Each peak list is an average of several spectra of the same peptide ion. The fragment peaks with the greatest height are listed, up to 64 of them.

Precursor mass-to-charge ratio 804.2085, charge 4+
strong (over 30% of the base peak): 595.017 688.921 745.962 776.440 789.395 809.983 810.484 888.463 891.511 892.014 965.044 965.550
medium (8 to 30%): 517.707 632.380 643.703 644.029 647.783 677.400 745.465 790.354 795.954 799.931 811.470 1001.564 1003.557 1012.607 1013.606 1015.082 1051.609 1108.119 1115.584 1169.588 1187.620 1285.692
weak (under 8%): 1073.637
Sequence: RIC[Carbamidomethyl]PGLRIALLLLEYFVANLVATFHWK [0.90]
Mods: carbamidomethylation on C3 | Chemical formula: C154H241N39O34S | Monoisotopic mass: 3212.8049 Da | Matched intensity: 74% | Backbone bonds with an ion: 9 of 26 | Residues whose order the peaks leave open: R1-L11, V17-A18, N19-L20, A22-K27
Peak assignments: [(632.380, "b11^2"), (643.703, "b16^3"), (644.029, "b16^3 M+1"), (688.921, "b12^2"), (745.465, "b13^2"), (745.962, "b13^2 M+1"), (789.395, "y6"), (799.931, "precursor-NH3^4"), (809.983, "b14^2"), (810.484, "b14^2 M+1"), (888.463, "y7"), (891.511, "b15^2"), (892.014, "b15^2 M+1"), (965.044, "b16^2"), (965.550, "b16^2 M+1"), (1115.584, "y9"), (1169.588, "y10-NH3"), (1285.692, "y11")]

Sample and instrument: Material from Zea mays was analysed. Ion dissociation was performed by CID.